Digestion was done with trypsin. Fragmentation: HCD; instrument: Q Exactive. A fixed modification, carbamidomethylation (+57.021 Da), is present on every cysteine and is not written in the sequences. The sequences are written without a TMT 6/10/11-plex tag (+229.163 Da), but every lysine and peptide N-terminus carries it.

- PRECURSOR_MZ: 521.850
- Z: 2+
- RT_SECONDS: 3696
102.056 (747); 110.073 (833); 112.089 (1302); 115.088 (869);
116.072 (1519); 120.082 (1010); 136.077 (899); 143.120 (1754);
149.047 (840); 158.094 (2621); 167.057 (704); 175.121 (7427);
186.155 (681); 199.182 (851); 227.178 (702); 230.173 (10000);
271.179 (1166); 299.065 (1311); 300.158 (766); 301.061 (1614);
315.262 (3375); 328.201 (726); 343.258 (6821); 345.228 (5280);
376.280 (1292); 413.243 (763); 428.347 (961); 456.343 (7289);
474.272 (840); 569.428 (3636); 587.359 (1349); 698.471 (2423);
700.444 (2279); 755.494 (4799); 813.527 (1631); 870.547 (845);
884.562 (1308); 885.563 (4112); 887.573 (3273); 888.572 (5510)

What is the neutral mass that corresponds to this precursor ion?
With 1.00728 as the proton mass, (m/z − 1.00728) × 2 = 1041.685 Da.

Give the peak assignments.
175.121 (y1) | 345.228 (y3) | 474.272 (y4) | 587.359 (y5) | 700.444 (y6) | 343.258 (b1) | 456.343 (b2) | 569.428 (b3) | 698.471 (b4) | 755.494 (b5) | 158.094 (y1-NH3) | 271.179 (y2-NH3) | 328.201 (y3-NH3) | 315.262 (a1) | 428.347 (a2) | 199.182 (internal-II-CO) | 227.178 (internal-II) | 300.158 (internal-IEG) | 413.243 (internal-IIEG) | 102.056 (imm. E) | 112.089 (imm. R-NH3) | 230.173 (cleaved tag)

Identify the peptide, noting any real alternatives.
1. LIIEGIR (prob. 0.98)